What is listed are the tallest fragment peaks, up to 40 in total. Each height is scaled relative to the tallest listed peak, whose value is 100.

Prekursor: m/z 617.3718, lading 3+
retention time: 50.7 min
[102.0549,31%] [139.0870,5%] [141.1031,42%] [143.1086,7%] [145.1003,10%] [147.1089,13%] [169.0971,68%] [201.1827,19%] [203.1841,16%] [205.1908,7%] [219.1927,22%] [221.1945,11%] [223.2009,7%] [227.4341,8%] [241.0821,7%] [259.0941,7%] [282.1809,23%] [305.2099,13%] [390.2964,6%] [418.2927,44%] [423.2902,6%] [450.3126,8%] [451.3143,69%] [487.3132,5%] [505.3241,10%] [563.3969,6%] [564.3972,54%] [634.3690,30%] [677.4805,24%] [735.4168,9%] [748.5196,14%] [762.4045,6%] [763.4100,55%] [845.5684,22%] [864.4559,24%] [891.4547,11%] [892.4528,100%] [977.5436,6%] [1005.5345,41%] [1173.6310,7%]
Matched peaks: 451.3143 -> y1, 564.3972 -> y2, 677.4805 -> y3, 748.5196 -> y4, 845.5684 -> y5, 423.2902 -> y5^2, 418.2927 -> b1, 505.3241 -> b2, 634.3690 -> b3, 763.4100 -> b4, 892.4528 -> b5, 1005.5345 -> b6, 1173.6310 -> b8, 487.3132 -> b2-H2O, 390.2964 -> a1, 735.4168 -> a4, 864.4559 -> a5, 977.5436 -> a6, 141.1031 -> int. PA-CO, 169.0971 -> int. PA, 282.1809 -> int. LPA, 102.0549 -> imm E, 305.2099 -> intact tag
Putative IDs:
- [iTRAQ8plex]-LSEEELPAILK[iTRAQ8plex]	confident
Theoretical neutral mass: 1849.1022 Da; Share of listed intensity explained: 81%; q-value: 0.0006; Neutral mass: 1849.094 Da

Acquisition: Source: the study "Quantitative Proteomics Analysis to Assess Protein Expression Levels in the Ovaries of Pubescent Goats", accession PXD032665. Biological source: Capra hircus. Experimental condition: strain: Anhui white goat; material: ovary; itraq mix: prepubertal and pubertal ovaries. The peptides come from proteins digested with trypsin. Source instrument: Q Exactive HF.